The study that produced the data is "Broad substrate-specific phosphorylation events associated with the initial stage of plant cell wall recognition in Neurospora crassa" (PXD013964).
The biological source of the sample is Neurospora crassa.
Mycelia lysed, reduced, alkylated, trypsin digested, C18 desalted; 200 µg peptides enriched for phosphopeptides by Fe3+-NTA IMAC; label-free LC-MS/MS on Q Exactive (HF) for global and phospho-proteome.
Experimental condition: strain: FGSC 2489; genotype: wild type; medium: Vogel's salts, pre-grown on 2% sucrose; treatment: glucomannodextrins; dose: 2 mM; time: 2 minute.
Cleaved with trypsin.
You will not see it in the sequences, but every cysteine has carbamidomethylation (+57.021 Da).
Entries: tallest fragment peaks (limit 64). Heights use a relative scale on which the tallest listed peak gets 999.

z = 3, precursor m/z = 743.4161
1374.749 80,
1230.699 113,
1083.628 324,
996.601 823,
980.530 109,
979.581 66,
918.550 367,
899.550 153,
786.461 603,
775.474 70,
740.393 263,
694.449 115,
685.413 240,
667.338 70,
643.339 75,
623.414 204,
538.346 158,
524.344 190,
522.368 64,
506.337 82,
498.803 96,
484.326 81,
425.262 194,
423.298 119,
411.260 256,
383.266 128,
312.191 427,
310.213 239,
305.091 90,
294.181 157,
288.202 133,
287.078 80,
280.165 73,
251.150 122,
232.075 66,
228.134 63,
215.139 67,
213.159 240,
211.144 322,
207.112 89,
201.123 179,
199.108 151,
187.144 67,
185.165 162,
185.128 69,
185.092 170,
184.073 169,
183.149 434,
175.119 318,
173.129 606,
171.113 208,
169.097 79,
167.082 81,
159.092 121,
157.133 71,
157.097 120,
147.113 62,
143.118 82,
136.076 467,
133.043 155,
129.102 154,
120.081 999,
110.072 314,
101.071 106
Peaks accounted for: {"175.12": "y1+ +R", "288.20": "y2+ +L", "425.26": "y3+ +H", "538.35": "y4+ +L", "685.41": "y5+ +F", "786.46": "y6+ +T", "899.55": "y7+ +I", "996.60": "y8+ +P", "498.80": "y8++", "1083.63": "y9+ +S", "1230.70": "y10+ +F", "1374.75": "y12+ +GS", "199.11": "b2+ +TP", "312.19": "b3+ +L", "411.26": "b4+ +V", "524.34": "b5+ +L", "623.41": "b6+ +V", "694.45": "b7+ +A", "979.58": "y8-NH3+", "294.18": "b3-H2O+", "506.34": "b5-H2O+", "980.53": "b10-H2O+", "171.11": "a2+", "383.27": "a4+", "157.10": "int(SP-CO)", "167.08": "int(SP-H2O)", "183.15": "int(PL-CO)", "185.09": "int(SP)", "185.17": "int(LV-CO)", "187.14": "int(IT-CO)", "211.14": "int(PL)", "213.16": "int(LV)", "215.14": "int(IT)", "232.08": "int(AC)", "251.15": "int(LH)", "305.09": "int(CGS)", "310.21": "int(PLV)", "423.30": "int(PLVL)", "522.37": "int(PLVLV)", "110.07": "imm H", "120.08": "imm F", "133.04": "imm C(cam)"}
Rank 1: TPLVLVACGSFSPITFLHLR
Certainty: firm, 99%
PTMs: only the fixed ones | Formula: C104H166N26O26S | Explained intensity: 73% | Cleavages seen: 17 of 19